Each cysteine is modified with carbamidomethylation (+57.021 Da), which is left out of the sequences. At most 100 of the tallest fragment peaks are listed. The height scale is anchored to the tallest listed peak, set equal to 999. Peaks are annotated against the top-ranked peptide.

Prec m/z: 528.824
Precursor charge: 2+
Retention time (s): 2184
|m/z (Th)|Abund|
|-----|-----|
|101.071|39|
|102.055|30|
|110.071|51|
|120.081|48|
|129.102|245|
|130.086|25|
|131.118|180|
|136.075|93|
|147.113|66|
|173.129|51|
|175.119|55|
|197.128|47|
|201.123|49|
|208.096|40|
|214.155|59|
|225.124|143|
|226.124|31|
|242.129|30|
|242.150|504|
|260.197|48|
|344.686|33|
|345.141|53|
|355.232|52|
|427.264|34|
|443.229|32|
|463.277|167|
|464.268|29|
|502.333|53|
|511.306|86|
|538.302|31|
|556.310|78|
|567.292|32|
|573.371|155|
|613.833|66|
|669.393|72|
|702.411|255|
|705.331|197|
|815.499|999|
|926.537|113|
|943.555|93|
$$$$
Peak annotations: y1 +K 147.113 | y2 +I 260.197 | y3 +K(+114.04) 502.333 | y4 +A 573.371 | y5 +E 702.411 | y6 +L 815.499 | y7 +Q 943.555 | b2 +IQ 242.150 | b3 +L 355.232 | y1-H2O 129.102 | y1-NH3 130.086 | y7-NH3 926.537 | y7-H2O 2+ 463.277 | b2-NH3 225.124 | a2 214.155 | AK(+114.04)I internal 427.264 | LEAK(+114.04) internal 556.310 | Imm-Q 101.071 | Imm-E 102.055
Sequence: IQLEAK(+114.04)IK 0.99
Modified residues: a diglycine remnant of ubiquitin on K6
Molecular formula: C47H85N13O14
Calculated monoisotopic mass: 1055.6339 Da
Bonds covered: 7 of 7
Neutral mass: 1055.633 Da
Residues the ladder does not order: none

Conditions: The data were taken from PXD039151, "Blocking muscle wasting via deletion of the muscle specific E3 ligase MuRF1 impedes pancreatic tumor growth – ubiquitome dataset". The specimen is from Mus musculus. Conditions of this sample: material: tibialis anterior muscle (pooled); extract: diGly (K-ε-GG) ubiquitin remnant peptide enrichment. Proteolysis was carried out with trypsin. These are HCD spectra acquired on Orbitrap Fusion Lumos.